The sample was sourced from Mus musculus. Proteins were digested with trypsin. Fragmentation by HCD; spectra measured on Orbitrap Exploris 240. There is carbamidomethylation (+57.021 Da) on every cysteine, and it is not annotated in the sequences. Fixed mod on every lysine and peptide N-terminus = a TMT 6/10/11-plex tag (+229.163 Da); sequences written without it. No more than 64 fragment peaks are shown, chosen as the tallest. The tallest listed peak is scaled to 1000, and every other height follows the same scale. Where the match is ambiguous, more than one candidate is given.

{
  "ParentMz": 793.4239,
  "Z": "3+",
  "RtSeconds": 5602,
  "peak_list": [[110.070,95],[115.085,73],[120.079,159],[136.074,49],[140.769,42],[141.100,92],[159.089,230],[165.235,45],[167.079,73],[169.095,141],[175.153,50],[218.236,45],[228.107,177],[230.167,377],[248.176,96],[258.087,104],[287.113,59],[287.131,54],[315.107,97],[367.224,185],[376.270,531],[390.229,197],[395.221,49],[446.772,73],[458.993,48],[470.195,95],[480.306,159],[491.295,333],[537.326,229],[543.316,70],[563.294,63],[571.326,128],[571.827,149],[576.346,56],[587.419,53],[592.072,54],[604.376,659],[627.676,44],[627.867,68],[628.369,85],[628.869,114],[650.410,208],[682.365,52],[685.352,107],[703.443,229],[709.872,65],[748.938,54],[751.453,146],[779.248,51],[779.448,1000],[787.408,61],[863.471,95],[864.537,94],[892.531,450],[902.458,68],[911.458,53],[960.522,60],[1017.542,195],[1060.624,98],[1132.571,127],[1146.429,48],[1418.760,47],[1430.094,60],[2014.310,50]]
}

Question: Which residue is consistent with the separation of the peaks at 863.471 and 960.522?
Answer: Gap of 97.051 observed, consistent with residue mass 97.053 for proline (P).

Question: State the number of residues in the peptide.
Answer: A total of 17 residues.

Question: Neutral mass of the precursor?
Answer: M = (m/z − 1.00728) × 3 = 2377.250 Da.

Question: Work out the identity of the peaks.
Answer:
* 110.070 = Imm-H
* 141.100 = int PA-CO
* 159.089 = Imm-W
* 169.095 = int PA
* 230.167 = tag ion
* 258.087 = int PC
* 315.107 = int GPC
* 367.224 = b1
* 376.270 = y1
* 390.229 = b5²⁺
* 446.772 = b6²⁺
* 470.195 = int PAWD
* 480.306 = b2
* 491.295 = y2
* 537.326 = b3
* 604.376 = y3
* 650.410 = b4
* 703.443 = y4
* 709.872 = b11²⁺
* 751.453 = a5
* 779.448 = b5
* 863.471 = y5
* 864.537 = a6
* 892.531 = b6
* 960.522 = y6
* 1017.542 = y7
* 1060.624 = b8
* 1132.571 = y8

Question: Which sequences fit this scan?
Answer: HLGLEIPAWDGPCVLDK [firm]

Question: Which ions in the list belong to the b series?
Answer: b1, b2, b3, b4, b5, b6, b8 and b11.

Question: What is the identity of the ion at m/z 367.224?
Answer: m/z 367.224 corresponds to b1, i.e. the first residue (H), charge 1+.

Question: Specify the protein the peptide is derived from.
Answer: NAD-dependent protein deacylase sirtuin-6 (Sirt6, P59941), residues 268 to 284.

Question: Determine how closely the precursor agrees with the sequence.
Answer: The computed m/z is 793.4363; the error is therefore -15.6 ppm.